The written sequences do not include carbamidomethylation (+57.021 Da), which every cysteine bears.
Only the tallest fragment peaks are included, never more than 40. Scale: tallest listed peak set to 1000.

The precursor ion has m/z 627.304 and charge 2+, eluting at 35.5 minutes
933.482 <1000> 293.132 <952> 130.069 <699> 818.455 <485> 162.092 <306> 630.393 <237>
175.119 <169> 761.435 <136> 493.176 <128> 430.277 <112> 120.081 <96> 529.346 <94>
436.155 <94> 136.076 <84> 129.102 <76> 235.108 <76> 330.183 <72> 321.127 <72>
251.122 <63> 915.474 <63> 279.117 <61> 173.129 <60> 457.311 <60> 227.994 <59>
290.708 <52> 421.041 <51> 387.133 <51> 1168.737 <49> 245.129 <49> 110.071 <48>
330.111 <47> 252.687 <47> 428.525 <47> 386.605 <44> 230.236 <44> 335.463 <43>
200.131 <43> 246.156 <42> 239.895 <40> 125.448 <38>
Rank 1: (+26.02)-YMDGMTVGVVR
How sure: 85%
Other possibilities: other (15%)
Monoisotopic mass: 1252.5944 Da
Share of listed intensity explained: 66%
Bond coverage: 7 of 10
Source protein: Fibulin-1 (FBLN1, P23142)
Protein positions: 651-661
Protein's organism: Homo sapiens
Precursor neutral mass: 1252.593 Da
Residues whose order the peaks leave open: Y1-M2, G8-V10
Identified fragments:
933.482 <1000>(y9) 293.132 <952>(a2) 130.069 <699>(unknown) 818.455 <485>(y8) 162.092 <306>(a1) 630.393 <237>(y6)
175.119 <169>(y1) 761.435 <136>(y7) 493.176 <128>(b4) 430.277 <112>(y4) 120.081 <96>(unknown) 529.346 <94>(y5)
436.155 <94>(b3) 136.076 <84>(imm. Y) 129.102 <76>(unknown) 235.108 <76>(unknown) 330.183 <72>(unknown) 321.127 <72>(b2)
251.122 <63>(unknown) 915.474 <63>(y9-H2O) 279.117 <61>(unknown) 173.129 <60>(unknown) 457.311 <60>(unknown) 227.994 <59>(unknown)
290.708 <52>(unknown) 421.041 <51>(unknown) 387.133 <51>(unknown) 1168.737 <49>(unknown) 245.129 <49>(unknown) 110.071 <48>(unknown)
330.111 <47>(unknown) 252.687 <47>(unknown) 428.525 <47>(unknown) 386.605 <44>(unknown) 230.236 <44>(unknown) 335.463 <43>(unknown)
200.131 <43>(unknown) 246.156 <42>(unknown) 239.895 <40>(unknown) 125.448 <38>(unknown)

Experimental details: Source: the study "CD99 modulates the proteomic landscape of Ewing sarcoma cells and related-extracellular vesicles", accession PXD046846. The biological source of the sample is Homo sapiens. The study asks how silencing of the surface molecule CD99 changes the proteome of Ewing sarcoma cells and their extracellular vesicles. Stable CD99-silenced (shRNA) and scrambled-control TC-71 cells were compared by label-free proteomics. This deposit holds the vesicle runs: two variants, each with two biological replicates injected twice. The sample: strain: TC-71; material: extracellular vesicles from cell culture medium; health: Ewing sarcoma; medium: IMDM with 10% vesicle-depleted fetal bovine serum; time: 24 h conditioning; extract: RIPA lysate, tryptic digest. Protein digestion was performed with trypsin. Recorded on Q Exactive.